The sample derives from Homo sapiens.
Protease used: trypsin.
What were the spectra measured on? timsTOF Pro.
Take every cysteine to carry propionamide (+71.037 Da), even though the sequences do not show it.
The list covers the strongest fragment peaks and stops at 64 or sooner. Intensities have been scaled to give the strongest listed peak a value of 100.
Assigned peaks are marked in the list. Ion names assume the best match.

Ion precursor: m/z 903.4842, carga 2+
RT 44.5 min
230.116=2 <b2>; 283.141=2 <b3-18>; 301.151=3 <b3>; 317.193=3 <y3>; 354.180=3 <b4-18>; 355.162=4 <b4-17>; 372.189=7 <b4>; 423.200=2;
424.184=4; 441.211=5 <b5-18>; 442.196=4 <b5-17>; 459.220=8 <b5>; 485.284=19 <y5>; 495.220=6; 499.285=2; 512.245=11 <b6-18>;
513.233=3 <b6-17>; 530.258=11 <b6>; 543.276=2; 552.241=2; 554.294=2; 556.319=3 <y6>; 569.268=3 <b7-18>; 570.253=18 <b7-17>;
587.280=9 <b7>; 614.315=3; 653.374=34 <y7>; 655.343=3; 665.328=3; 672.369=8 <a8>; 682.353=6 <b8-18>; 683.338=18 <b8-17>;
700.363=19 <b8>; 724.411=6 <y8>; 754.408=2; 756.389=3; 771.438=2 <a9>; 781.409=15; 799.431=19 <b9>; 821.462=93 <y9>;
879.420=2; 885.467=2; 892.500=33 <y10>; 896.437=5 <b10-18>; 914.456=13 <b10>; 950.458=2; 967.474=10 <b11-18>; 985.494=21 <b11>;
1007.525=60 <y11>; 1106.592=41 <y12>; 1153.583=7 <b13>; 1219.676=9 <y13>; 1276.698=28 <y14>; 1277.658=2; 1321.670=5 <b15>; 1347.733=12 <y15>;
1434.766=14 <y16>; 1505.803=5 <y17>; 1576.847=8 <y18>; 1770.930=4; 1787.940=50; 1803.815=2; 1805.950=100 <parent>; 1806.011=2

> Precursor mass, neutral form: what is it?
The m/z less the proton mass (1.00728), all multiplied by 2, is 1804.954 Da.

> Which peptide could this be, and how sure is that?
QTAASAGLVDAPAPAPAAAR
Reliability: near certain, 99%

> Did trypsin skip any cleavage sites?
There are none.

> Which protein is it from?
Synapsin-2 (SYN2, Q92777), residues 92 to 111.

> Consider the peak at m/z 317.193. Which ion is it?
That peak, m/z 317.193, is y3: the last 3 residues (AAR), charge 1+.